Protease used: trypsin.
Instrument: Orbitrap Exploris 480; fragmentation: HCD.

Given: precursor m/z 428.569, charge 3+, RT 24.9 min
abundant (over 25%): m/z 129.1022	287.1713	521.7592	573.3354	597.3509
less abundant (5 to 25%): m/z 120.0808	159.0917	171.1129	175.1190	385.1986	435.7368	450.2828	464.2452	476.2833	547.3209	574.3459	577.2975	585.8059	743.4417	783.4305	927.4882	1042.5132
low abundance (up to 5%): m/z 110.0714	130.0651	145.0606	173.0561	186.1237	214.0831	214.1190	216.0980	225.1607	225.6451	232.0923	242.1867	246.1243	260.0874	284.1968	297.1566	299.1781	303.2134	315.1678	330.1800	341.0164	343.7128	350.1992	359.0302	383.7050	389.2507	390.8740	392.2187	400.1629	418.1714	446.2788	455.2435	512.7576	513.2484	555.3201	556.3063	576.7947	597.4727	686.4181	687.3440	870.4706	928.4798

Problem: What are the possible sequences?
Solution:
1. LKDGSWFFKR [secure, 99%]

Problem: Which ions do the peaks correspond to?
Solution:
175.1190 y1
303.2134 y2
450.2828 y3
225.6451 y3^2
597.3509 y4
299.1781 y4^2
783.4305 y5
392.2187 y5^2
870.4706 y6
435.7368 y6^2
927.4882 y7
464.2452 y7^2
1042.5132 y8
521.7592 y8^2
585.8059 y9^2
390.8740 y9^3
242.1867 b2
687.3440 b6
383.7050 y5-NH3^2
455.2435 y7-H2O^2
512.7576 y8-H2O^2
513.2484 y8-NH3^2
577.2975 y9-NH3^2
225.1607 b2-NH3
145.0606 internal GS
173.0561 internal DG
260.0874 internal DGS
120.0808 imm. F
159.0917 imm. W